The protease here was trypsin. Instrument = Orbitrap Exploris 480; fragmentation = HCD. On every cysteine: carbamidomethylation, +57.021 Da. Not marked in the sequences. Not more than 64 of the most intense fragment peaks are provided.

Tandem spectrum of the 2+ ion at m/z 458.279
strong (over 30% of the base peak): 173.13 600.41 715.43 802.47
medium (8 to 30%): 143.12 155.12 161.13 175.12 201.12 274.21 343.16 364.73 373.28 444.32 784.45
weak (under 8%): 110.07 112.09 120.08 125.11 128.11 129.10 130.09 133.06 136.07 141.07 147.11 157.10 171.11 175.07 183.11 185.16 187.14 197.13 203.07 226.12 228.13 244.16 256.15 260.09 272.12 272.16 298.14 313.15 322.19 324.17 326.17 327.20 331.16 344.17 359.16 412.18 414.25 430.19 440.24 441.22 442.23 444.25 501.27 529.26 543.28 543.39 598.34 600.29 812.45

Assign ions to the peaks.
y1 (147.11) | y3 (373.28) | y5 (600.41) | y6 (715.43) | y7 (802.47) | b2 (201.12) | y1-18 (129.10) | y1-17 (130.09) | y7-18 (784.45) | b2-18 (183.11) | b3-18 (298.14) | a2 (173.13) | internal-SD-28 (175.07) | internal-SD (203.07) | internal-VQ (228.13) | internal-DVQ (343.16) | internal-SDVQ (430.19)

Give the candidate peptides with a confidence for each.
#1 LSDVQLIK - 0.98

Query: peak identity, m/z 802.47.
m/z 802.47, ion y7, the last 7 residues (SDVQLIK), charge 1+.

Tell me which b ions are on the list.
b2.

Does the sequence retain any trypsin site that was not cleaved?
No.

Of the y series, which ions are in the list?
y1, y3, y5, y6 and y7.